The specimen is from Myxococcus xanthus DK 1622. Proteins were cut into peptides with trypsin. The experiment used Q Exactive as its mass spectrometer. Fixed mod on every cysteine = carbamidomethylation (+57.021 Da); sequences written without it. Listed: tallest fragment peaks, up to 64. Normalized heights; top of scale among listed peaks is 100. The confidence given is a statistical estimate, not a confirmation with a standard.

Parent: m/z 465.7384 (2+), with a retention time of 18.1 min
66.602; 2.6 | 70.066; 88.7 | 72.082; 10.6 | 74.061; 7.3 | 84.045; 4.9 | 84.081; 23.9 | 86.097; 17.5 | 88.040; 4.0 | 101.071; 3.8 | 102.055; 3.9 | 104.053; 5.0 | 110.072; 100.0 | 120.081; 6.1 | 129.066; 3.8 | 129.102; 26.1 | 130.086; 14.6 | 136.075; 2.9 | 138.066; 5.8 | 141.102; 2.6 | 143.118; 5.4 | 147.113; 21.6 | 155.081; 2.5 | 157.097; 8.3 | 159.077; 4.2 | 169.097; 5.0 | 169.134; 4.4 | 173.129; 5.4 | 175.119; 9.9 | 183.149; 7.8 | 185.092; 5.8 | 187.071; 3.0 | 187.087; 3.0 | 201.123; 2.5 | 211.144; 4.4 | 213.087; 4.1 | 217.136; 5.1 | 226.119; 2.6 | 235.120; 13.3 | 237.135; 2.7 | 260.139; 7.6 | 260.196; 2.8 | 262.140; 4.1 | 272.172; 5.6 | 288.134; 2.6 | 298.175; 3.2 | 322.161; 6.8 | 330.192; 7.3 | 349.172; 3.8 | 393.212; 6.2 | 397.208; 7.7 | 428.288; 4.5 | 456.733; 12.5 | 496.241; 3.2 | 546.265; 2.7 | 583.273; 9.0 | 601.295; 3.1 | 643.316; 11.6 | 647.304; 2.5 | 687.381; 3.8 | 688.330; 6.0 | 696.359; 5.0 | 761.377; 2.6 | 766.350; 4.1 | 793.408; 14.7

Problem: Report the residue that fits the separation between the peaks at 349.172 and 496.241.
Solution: Taking the difference yields 147.069, in agreement with phenylalanine (F), residue mass 147.068.

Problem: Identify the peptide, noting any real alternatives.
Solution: HPLSFSDK
Conf.: firm
Close rivals: none

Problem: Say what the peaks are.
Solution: immonium H 110.072, immonium P 70.066, y(1)-H2O 129.102, immonium K-NH3 84.081, y(1) 147.113, immonium L/I 86.097, y(7) 793.408, y(1)-NH3 130.086, b(2) 235.120, p-H2O^2+ 456.733, y(5) 583.273, internal PL-CO 183.149, y(7)^2+ 397.208, b(3)-H2O 330.192, immonium F 120.081, internal LS-CO 173.129, y(6) 696.359, internal PL 211.144, b(7)-H2O 766.350, y(2) 262.140, immonium D 88.040, y(3) 349.172, internal PLS 298.175, y(4) 496.241, internal LS 201.123, internal PLSFSD 647.304